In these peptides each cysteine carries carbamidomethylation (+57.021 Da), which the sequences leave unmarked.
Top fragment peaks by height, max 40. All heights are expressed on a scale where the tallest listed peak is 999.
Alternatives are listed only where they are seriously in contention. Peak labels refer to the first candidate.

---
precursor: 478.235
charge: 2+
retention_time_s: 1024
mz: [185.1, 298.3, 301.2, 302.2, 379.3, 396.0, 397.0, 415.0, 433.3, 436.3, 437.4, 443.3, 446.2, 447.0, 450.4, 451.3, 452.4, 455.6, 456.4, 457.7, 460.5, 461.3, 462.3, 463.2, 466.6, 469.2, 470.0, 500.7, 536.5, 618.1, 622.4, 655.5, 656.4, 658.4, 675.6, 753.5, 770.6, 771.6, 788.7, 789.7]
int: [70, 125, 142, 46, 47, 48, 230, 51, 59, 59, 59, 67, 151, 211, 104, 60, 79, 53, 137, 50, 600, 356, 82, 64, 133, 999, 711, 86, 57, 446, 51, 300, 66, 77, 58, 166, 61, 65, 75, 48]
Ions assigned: 185.1 y_1, 298.3 y_2, 655.5 y_5, 397.0 y_6²⁺, 301.2 b_2, 658.4 b_5, 771.6 b_6, 753.5 b_6-H2O, 469.2 prec-H2O²⁺, 656.4 y_5+i
Proposed peptide: YHNNEIR[Label:13C(6)15N(4)], probability 95%
Modifications: a heavy SILAC label on R7
Calculated mass: 954.4547 Da
Explained intensity: 35%
Bonds covered: 4 of 6
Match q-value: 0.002
Protein match: 4-amino-4-deoxychorismate lyase (pabC, A0A0H3KBG6)
Location: 179-185
Residues whose order the peaks leave open: N3-E5

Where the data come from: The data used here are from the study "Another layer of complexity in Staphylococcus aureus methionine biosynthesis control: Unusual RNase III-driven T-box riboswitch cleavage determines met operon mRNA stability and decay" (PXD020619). Species sampled: Staphylococcus aureus subsp. aureus str. Newman. The protease here was trypsin. The data were collected using CID fragmentation. Fragment m/z values are accurate only to about 0.5.